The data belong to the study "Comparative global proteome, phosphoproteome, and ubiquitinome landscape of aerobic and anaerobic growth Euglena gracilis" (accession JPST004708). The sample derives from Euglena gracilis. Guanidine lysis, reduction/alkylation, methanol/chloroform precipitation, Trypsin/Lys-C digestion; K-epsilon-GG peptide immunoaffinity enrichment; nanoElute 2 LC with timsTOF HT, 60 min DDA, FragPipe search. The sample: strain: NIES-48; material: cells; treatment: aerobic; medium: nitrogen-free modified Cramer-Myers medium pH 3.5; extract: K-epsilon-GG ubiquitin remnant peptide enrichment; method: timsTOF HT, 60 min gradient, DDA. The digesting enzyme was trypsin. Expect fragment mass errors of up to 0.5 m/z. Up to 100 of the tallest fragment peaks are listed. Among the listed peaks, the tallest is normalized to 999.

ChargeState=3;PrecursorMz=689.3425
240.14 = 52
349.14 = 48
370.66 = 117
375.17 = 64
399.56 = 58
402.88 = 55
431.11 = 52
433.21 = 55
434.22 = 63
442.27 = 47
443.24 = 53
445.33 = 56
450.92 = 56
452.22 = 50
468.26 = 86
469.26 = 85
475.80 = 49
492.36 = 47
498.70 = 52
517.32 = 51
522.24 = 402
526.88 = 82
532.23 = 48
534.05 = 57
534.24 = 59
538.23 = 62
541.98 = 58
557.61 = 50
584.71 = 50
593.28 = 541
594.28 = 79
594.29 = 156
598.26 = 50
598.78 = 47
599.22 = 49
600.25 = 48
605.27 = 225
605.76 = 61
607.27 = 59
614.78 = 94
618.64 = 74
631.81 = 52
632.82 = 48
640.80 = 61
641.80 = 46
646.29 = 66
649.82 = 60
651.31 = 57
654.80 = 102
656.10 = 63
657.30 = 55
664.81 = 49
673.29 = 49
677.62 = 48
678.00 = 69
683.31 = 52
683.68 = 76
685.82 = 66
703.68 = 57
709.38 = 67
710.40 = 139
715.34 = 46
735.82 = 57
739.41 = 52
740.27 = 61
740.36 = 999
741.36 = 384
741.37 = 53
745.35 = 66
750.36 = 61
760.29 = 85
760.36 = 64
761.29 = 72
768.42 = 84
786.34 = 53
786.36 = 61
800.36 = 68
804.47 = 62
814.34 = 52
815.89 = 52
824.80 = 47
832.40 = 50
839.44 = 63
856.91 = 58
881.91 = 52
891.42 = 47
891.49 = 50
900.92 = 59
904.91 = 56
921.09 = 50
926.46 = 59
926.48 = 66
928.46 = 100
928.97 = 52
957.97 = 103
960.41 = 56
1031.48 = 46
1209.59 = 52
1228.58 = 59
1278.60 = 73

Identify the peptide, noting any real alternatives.
GPLSIK[GG]GEDESVFAFAER (99%)

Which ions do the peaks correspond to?
240.14: a3, 370.66: y6^2, 375.17: y3, 468.26: b5, 522.24: y4, 593.28: y5, 594.28: y5 isotope, 605.27: b11-H2O^2, 614.78: b11^2, 654.80: b12-H2O^2, 710.40: b6, 740.36: y6, 741.36: y6 isotope, 750.36: b7-NH3, 839.44: y7, 881.91: b16^2, 926.48: y8

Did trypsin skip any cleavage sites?
None.

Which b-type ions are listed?
b5, b6, b11 and b16.